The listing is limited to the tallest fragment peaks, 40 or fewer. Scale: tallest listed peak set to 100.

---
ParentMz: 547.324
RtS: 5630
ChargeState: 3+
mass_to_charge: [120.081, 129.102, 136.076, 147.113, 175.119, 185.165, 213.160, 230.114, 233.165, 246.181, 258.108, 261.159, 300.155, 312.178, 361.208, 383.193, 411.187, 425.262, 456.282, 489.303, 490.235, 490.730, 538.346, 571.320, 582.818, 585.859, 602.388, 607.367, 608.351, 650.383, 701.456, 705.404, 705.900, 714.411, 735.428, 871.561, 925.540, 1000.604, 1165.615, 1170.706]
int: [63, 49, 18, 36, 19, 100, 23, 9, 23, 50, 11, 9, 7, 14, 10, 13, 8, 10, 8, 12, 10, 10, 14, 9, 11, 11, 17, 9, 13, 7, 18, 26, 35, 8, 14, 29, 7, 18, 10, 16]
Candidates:
1) VIQEGLEGLVLKDVK (99%)
Mods: none
Chemical formula: C74H130N18O23
Theoretical neutral mass: 1638.9556 Da
Bonds covered: 11 of 14
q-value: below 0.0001
Precursor neutral mass: 1638.950 Da
Peaks accounted for:
- 129.10: y1-H2O
- 147.11: y1
- 185.17: a2
- 213.16: b2
- 230.11: QE-CO internal
- 246.18: y2
- 258.11: QE internal
- 300.16: EGL internal
- 361.21: y3
- 456.28: VLKD internal
- 489.30: y4
- 585.86: y11^2
- 602.39: y5
- 650.38: y12^2
- 701.46: y6
- 705.40: y13-H2O^2
- 705.90: y13-NH3^2
- 714.41: y13^2
- 871.56: y8
- 1000.60: y9
- 1170.71: y11

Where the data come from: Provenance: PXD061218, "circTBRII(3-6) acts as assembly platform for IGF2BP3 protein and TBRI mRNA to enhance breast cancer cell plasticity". The sample under study is from Homo sapiens. The sample: strain: MDA-MB-231; material: cell lysate; extract: RNA pull-down with biotinylated antisense probe, on-bead tryptic digest. The digest was prepared with trypsin. Tandem mass spectra were obtained on Orbitrap Exploris 480 by means of HCD fragmentation.